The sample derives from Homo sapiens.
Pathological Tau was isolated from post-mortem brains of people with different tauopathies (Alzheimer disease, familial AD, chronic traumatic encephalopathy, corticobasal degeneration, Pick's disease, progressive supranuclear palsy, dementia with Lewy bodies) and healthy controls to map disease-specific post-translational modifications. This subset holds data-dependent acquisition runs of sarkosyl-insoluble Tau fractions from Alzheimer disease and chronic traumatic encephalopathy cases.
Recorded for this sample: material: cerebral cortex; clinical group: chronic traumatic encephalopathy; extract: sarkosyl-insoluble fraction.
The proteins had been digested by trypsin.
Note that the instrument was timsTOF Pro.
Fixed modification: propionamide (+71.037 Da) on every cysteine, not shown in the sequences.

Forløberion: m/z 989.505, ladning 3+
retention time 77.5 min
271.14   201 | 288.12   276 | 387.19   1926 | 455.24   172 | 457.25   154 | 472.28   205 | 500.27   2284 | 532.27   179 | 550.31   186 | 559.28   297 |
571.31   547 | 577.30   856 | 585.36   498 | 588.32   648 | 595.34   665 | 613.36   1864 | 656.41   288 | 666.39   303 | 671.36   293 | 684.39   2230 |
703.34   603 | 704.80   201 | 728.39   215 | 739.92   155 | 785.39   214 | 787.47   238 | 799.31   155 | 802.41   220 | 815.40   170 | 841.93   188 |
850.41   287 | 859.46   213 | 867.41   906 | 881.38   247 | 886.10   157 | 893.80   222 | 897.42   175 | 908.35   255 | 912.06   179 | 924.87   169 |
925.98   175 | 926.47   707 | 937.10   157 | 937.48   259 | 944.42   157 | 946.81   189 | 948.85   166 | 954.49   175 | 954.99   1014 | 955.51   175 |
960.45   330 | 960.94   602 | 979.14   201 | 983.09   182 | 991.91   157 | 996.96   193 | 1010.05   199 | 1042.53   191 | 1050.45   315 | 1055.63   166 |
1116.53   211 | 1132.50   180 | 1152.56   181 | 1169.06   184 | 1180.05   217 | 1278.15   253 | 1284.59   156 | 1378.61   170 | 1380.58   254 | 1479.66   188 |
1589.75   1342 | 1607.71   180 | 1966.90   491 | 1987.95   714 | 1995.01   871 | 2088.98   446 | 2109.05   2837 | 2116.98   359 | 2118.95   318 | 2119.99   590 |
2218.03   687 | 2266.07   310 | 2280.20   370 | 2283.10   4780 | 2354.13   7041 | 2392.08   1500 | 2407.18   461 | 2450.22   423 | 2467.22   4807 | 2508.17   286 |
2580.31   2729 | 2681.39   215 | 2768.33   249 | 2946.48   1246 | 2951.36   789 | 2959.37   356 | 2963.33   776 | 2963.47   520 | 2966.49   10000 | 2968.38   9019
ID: GTEVILACNSGPALNDVTHSESLIVAER - highly likely
Mods: only the fixed ones
Calculated monoisotopic mass: 2965.4815 Da
Explained intensity: 56%
Bonds covered: 12 of 27
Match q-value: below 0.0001
Protein's organism: Homo sapiens
Order taken from the database: G1-E3, P12-A13, N15-E21, S22-R28
Ions assigned: [(288.12, "b3"), (387.19, "b4"), (472.28, "a5"), (500.27, "b5"), (585.36, "a6"), (595.34, "b6-H2O"), (613.36, "b6"), (666.39, "b7-H2O"), (684.39, "b7"), (785.39, "y14^2"), (787.47, "y7"), (841.93, "y15^2"), (893.80, "y25^3"), (925.98, "y17^2"), (954.49, "y18^2"), (1116.53, "b11"), (1169.06, "y22-NH3^2"), (1995.01, "y19"), (2109.05, "y20"), (2266.07, "y21-NH3"), (2283.10, "y21"), (2354.13, "y22"), (2450.22, "y23-NH3"), (2467.22, "y23"), (2580.31, "y24"), (2966.49, "prec")]